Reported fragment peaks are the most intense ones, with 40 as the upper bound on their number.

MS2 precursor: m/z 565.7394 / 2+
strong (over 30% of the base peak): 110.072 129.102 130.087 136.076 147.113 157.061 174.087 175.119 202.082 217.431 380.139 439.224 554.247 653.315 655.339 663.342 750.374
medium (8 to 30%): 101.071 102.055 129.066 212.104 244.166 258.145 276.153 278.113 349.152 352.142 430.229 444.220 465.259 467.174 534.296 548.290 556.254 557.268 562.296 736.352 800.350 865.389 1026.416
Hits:
1. NSEM(ox)VDYEK	confident, 99%
Modifications: oxidation on M4 | Chemical formula: C46H71N11O20S | Calculated monoisotopic mass: 1129.4598 Da | Matched intensity: 43% | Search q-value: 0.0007 | From protein: Cadherin-related family member 2 (Cdhr2, E9Q7P9) | Residues: 435-443
Ion assignments: {"102.055": "Imm-E", "129.102": "y1-H2O", "130.087": "y1-NH3", "136.076": "Imm-Y", "147.113": "y1", "174.087": "a2", "202.082": "b2", "258.145": "y2-H2O", "276.153": "y2", "439.224": "y3", "554.247": "y4", "653.315": "y5", "736.352": "y6-CH4SO", "800.350": "y6", "865.389": "y7-CH4SO"}

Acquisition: Species in the dataset: Homo sapiens and Mus musculus. Proteolysis: trypsin. The fragmentation method was HCD.